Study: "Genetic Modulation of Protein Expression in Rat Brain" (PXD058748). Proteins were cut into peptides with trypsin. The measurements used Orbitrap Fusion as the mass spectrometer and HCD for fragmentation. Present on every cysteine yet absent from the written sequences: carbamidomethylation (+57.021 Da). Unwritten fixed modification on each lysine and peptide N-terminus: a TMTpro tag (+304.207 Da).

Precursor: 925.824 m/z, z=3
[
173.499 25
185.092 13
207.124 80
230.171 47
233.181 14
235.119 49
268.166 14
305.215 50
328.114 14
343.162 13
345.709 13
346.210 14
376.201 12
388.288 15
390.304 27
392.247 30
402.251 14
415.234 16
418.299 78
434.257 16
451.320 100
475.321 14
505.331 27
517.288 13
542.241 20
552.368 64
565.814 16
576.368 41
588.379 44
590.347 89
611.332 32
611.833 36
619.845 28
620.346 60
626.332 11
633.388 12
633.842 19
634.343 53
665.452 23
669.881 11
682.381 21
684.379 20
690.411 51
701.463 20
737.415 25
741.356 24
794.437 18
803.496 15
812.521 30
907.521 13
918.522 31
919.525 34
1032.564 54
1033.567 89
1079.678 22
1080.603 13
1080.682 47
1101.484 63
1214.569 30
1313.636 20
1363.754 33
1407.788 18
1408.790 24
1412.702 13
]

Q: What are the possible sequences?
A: EFCTDSGLVVPSVSYELHK (confident)

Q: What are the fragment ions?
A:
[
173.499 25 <?>
185.092 13 <?>
207.124 80 <?>
230.171 47 <?>
233.181 14 <?>
235.119 49 <?>
268.166 14 <?>
305.215 50 <whole tag>
328.114 14 <?>
343.162 13 <?>
345.709 13 <?>
346.210 14 <?>
376.201 12 <?>
388.288 15 <?>
390.304 27 <?>
392.247 30 <?>
402.251 14 <?>
415.234 16 <?>
418.299 78 <?>
434.257 16 <b1>
451.320 100 <y1>
475.321 14 <?>
505.331 27 <?>
517.288 13 <?>
542.241 20 <?>
552.368 64 <?>
565.814 16 <?>
576.368 41 <?>
588.379 44 <y2>
590.347 89 <?>
611.332 32 <?>
611.833 36 <?>
619.845 28 <?>
620.346 60 <?>
626.332 11 <?>
633.388 12 <?>
633.842 19 <?>
634.343 53 <?>
665.452 23 <?>
669.881 11 <?>
682.381 21 <y9^2>
684.379 20 <?>
690.411 51 <?>
701.463 20 <y3>
737.415 25 <?>
741.356 24 <b3>
794.437 18 <?>
803.496 15 <?>
812.521 30 <?>
907.521 13 <?>
918.522 31 <?>
919.525 34 <?>
1032.564 54 <?>
1033.567 89 <?>
1079.678 22 <?>
1080.603 13 <y6>
1080.682 47 <?>
1101.484 63 <b7>
1214.569 30 <b8>
1313.636 20 <b9>
1363.754 33 <y9>
1407.788 18 <?>
1408.790 24 <?>
1412.702 13 <b10>
]